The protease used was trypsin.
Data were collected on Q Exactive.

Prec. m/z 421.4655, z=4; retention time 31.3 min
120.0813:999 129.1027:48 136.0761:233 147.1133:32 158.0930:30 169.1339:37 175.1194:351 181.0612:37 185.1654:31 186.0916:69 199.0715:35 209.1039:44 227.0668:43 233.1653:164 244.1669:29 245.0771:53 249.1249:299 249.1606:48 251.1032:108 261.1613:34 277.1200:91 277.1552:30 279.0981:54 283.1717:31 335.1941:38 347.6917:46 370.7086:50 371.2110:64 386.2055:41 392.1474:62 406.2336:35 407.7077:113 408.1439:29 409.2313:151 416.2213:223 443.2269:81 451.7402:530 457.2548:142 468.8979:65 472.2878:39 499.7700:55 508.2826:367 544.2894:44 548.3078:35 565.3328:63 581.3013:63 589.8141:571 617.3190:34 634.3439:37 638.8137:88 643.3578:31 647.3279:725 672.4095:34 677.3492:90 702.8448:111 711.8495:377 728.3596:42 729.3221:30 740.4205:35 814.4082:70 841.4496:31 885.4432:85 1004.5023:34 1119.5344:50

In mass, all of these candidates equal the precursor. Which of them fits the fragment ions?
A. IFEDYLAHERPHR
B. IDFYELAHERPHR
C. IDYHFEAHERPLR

A, IFEDYLAHERPHR. How many b and y ions does each candidate match? 12 for A, 8 for B and 1 for C.

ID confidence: secure, 99%
Peak assignments: imm F = 120.0813, imm Y = 136.0761, y1-NH3 = 158.0930, y1 = 175.1194, int AH = 209.1039, int ED-H2O = 227.0668, a2 = 233.1653, int ED = 245.0771, int FE-CO = 249.1249, int YL-CO = 249.1606, int DY-CO = 251.1032, b2 = 261.1613, int FE = 277.1200, int YL = 277.1552, int DY = 279.0981, y4^2 = 283.1717, y5^2 = 347.6917, int FED = 392.1474, y6-NH3^2 = 407.7077, int EDY = 408.1439, y3 = 409.2313, y6^2 = 416.2213, y7-NH3^2 = 443.2269, y7^2 = 451.7402, y8-NH3^2 = 499.7700, y8^2 = 508.2826, y4-NH3 = 548.3078, y4 = 565.3328, y9-NH3^2 = 581.3013, y9^2 = 589.8141, y10-NH3^2 = 638.8137, y10^2 = 647.3279, y5-NH3 = 677.3492, y11-H2O^2 = 702.8448, y11^2 = 711.8495, y6-NH3 = 814.4082, y7-NH3 = 885.4432